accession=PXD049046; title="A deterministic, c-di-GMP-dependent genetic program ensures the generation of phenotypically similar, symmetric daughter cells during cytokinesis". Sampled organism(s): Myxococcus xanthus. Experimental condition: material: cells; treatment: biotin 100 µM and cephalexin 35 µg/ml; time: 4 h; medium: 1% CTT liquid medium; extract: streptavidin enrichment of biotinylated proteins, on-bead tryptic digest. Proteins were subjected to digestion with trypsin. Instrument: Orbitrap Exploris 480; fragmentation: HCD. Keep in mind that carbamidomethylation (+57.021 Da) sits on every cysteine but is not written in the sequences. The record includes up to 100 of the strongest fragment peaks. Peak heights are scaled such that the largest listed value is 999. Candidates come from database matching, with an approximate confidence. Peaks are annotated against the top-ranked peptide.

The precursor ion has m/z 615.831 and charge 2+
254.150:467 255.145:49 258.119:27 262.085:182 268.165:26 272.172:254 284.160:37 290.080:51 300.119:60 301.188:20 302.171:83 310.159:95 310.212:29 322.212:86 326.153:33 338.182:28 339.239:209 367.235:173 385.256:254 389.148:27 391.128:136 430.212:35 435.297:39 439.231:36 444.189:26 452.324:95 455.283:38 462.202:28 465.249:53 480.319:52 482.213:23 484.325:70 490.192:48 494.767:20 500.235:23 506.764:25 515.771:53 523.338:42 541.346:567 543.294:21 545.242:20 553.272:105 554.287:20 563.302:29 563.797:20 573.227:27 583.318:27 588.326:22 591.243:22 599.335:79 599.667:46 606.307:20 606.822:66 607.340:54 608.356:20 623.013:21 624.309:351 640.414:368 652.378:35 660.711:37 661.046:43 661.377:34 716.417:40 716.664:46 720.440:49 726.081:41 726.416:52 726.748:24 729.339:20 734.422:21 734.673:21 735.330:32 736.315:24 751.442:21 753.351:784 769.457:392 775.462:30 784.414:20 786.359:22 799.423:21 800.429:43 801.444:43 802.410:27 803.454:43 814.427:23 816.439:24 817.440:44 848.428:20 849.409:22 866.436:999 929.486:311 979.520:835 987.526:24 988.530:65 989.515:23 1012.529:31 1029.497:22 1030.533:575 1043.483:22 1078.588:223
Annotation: 255.145 y2-NH3 | 272.172 y2 | 284.160 b3-H2O | 302.171 b3 | 310.212 int. VLP | 367.235 int. GVLP | 385.256 y3 | 389.148 int. CEV | 391.128 int. TCE | 444.189 b4-H2O | 462.202 b4 | 465.249 y8++ | 484.325 y4 | 506.764 y9-H2O++ | 515.771 y9++ | 541.346 y5 | 563.302 y10-H2O++ | 563.797 y10-NH3++ | 591.243 b5 | 606.822 precursor-H2O++ | 640.414 y6 | 751.442 y7-H2O | 769.457 y7 | 929.486 y8 | 1012.529 y9-H2O | 1030.533 y9
Potential peptides: {"SITCEVGVLPR": "high, 99%"}
Modifications: only the fixed ones
Calculated mass: 1229.6438 Da
Matched intensity: 36%
Cleavages seen: 8 of 10
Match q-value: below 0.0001
Protein match: Polyribonucleotide nucleotidyltransferase (pnp, Q1DAM1)
Residues: 326-336
Order not fixed by the main ion series: S1-I2, P10-R11